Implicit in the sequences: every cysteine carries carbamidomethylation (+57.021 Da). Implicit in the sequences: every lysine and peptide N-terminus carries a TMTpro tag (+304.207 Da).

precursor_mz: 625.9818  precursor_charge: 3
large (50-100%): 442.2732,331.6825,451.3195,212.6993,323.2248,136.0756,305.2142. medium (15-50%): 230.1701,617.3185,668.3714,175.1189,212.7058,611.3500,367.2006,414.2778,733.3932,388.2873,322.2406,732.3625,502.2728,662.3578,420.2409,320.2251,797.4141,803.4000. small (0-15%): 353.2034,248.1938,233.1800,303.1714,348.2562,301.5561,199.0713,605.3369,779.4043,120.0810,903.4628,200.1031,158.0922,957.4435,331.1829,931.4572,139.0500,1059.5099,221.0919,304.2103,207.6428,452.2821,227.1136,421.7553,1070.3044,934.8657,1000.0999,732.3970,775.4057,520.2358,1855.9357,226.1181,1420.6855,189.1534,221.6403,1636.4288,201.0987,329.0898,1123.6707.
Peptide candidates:
#1 HYGAVSCEGCK [high]
Monoisotopic mass: 1874.9264 Da
Bonds covered: 9 of 10
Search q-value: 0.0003
Measured neutral mass: 1874.924 Da
Ions assigned: {"Imm-Y": 136.0756, "internal YG": 221.0919, "b1++": 221.6403, "b2++": 303.1714, "cleaved tag": 305.2142, "b3++": 331.6825, "b4++": 367.2006, "a1": 414.2778, "b1": 442.2732, "y1": 451.3195, "b2": 605.3369, "y2": 611.3500, "b3": 662.3578, "y3": 668.3714, "b4": 733.3932, "y4-H2O": 779.4043, "y4": 797.4141, "y5": 957.4435}

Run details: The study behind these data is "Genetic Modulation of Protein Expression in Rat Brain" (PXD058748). This sample is of Rattus norvegicus origin. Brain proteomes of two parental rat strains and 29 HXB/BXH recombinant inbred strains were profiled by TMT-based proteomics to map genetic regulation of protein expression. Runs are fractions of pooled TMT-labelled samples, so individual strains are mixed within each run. Digestion protease: trypsin. Spectra were recorded on Orbitrap Fusion using HCD fragmentation.